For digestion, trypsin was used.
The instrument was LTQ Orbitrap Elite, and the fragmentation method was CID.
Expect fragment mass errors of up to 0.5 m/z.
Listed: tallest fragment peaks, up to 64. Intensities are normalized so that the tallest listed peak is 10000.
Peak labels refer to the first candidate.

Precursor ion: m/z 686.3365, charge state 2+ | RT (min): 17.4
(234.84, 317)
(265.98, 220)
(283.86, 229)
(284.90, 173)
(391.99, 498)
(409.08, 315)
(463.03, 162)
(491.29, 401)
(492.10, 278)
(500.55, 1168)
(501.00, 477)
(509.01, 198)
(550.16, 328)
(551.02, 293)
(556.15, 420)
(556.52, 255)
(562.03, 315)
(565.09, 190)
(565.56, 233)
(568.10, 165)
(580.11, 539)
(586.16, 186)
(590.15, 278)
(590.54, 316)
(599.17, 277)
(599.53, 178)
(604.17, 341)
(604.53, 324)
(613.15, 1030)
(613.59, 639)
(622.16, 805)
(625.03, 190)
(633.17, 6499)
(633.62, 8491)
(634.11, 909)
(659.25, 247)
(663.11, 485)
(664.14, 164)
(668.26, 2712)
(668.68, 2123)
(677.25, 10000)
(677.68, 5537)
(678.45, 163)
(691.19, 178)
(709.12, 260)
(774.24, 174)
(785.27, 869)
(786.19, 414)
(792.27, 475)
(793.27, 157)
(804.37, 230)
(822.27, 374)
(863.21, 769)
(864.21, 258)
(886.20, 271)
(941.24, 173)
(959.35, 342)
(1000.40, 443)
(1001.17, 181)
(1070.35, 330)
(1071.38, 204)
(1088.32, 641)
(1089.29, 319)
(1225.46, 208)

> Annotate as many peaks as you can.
[(265.98, "y2-H2O"), (500.55, "y8^2"), (550.16, "y4"), (580.11, "b5"), (613.15, "b10^2 or y10-H2O^2"), (622.16, "y10^2"), (677.25, "precursor-H2O^2"), (691.19, "b6-H2O"), (709.12, "b6"), (774.24, "y6-H2O"), (792.27, "y6"), (793.27, "y6 M+1"), (804.37, "b7-H2O"), (822.27, "b7"), (863.21, "y7"), (864.21, "y7 M+1"), (959.35, "b8"), (1000.40, "y8"), (1070.35, "b9-H2O"), (1071.38, "b9-H2O M+1"), (1088.32, "b9"), (1089.29, "b9 M+1")]

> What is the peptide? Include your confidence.
ELEHAELHEHK [99%]

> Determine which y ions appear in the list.
y4, y6, y7, y8 and y10.

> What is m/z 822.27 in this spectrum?
The peak at m/z 822.27 is the ion b7, which here means the first 7 residues (ELEHAEL), charge 1+.

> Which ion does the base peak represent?
The peak at m/z 677.25 is the ion precursor-H2O^2, which here means the whole peptide after loss of water.